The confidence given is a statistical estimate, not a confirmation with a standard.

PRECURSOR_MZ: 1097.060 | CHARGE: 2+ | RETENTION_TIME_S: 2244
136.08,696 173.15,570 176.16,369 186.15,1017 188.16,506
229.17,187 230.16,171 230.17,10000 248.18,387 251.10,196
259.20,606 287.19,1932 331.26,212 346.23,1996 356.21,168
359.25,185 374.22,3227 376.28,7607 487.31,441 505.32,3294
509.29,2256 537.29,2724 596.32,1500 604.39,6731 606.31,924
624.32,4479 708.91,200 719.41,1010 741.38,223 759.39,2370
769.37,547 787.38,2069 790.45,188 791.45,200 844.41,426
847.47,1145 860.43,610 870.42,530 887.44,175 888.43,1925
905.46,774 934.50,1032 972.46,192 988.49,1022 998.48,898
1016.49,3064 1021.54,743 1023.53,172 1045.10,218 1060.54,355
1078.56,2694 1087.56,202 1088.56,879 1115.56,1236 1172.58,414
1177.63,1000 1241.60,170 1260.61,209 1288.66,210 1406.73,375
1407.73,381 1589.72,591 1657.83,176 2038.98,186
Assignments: 136.08 -> immonium Y; 230.17 -> intact tag; 251.10 -> internal SY; 259.20 -> a_1; 287.19 -> b_1; 346.23 -> a_2; 356.21 -> b_2-H2O; 359.25 -> y_1-NH3; 374.22 -> b_2; 376.28 -> y_1; 487.31 -> y_2-H2O; 505.32 -> y_2; 509.29 -> a_3; 537.29 -> b_3; 596.32 -> a_4; 604.39 -> y_3; 606.31 -> b_4-H2O; 624.32 -> b_4; 719.41 -> y_4; 759.39 -> a_5; 769.37 -> b_5-H2O; 787.38 -> b_5; 790.45 -> y_5; 847.47 -> y_6; 860.43 -> a_6; 870.42 -> b_6-H2O; 888.43 -> b_6; 934.50 -> y_7; 988.49 -> a_7; 998.48 -> b_7-H2O; 1016.49 -> b_7; 1021.54 -> y_8; 1060.54 -> y_9-H2O; 1078.56 -> y_9; 1087.56 -> a_8; 1115.56 -> b_8; 1172.58 -> b_9; 1177.63 -> y_10; 1241.60 -> b_10-H2O; 1288.66 -> y_11-NH3; 1406.73 -> y_12; 1407.73 -> y_12 M+1; 1589.72 -> b_14
Proposed sequence: (+229.16)-GSYSYTQVGSSGADVEK(+229.16)
ID confidence: 99%
Chemical formula: C89[13C]8H151N21[15N]2O34; Calculated mass: 2192.1003 Da; Intensity explained: 91%; Backbone bonds with an ion: 16 of 16; Protein: Spermine oxidase (Smox, Q99K82); Species: Mus musculus; Precursor neutral mass: 2192.105 Da; Residues the ladder does not order: none

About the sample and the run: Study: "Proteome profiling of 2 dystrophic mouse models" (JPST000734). The sample material stems from Mus musculus. The enzyme used for digestion was trypsin. Setup: Q Exactive, HCD.